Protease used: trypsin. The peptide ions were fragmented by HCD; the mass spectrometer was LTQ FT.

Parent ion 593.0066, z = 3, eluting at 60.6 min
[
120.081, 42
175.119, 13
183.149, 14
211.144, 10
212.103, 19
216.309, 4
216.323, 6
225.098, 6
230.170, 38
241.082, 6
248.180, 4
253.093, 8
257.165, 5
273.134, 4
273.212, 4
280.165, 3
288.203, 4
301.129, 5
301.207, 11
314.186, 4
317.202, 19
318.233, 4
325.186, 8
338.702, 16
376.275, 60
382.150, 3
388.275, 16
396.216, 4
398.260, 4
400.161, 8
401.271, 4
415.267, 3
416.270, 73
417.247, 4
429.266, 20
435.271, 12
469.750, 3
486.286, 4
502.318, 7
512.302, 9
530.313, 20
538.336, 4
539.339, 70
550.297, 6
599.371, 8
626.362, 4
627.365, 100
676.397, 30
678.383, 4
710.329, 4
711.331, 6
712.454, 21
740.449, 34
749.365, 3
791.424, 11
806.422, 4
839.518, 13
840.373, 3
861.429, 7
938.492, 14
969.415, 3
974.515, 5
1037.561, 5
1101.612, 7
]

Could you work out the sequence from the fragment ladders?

The precursor m/z of 593.0066 at charge 3+ translates to a neutral mass of 1775.998 Da.

The y series is read from the C-terminus and starts from water plus a proton (19.018):
y1 376.275: +357.257 = K(+229.16)
y2 539.339: +163.064 = Y
y3 676.397: +137.058 = H
y4 791.424: +115.027 = D
y5 938.492: +147.068 = F
y6 1037.561: +99.069 = V
Last y ion to MH+: 739.44 = a gap (residues unknown)

b fragments, read from the N-terminus, starting with one proton (1.007):
b1 317.202: +316.195 = S with the terminal +229.16
b2 416.270: +99.068 = V
b4 627.365: +211.095 = maybe N + P; order not shown
b5 740.449: +113.084 = L/I
b6 839.518: +99.069 = V
b8 1101.612: +262.094 = maybe D + F, or M + M; order not shown
How far from the last b ion to MH+ minus water? 657.38 = a gap (residues unknown)

These singly charged ions give only part of the sequence: (tmt)-SV[211.095]LVFDHYK(tmt). Any L could be I.

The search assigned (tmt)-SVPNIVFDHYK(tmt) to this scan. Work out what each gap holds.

211.095 = PN (calculated 211.096)
Whole peptide: calculated 1775.998 Da, measured 1775.998.

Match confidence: 99%
Fragment assignments: 120.08 immonium F; 212.10 int. PN; 225.10 int. DH-28; 230.17 tag ion; 253.09 int. DH; 273.13 int. HY-28; 301.13 int. HY; 317.20 b1; 325.19 int. PNI; 338.70 y3^2; 376.28 y1; 388.28 a2; 396.22 y4^2; 398.26 b2-18; 400.16 int. FDH; 416.27 b2; 469.75 y5^2; 539.34 y2; 599.37 a4; 627.37 b4; 676.40 y3; 712.45 a5; 740.45 b5; 791.42 y4; 839.52 b6; 938.49 y5; 1037.56 y6; 1101.61 b8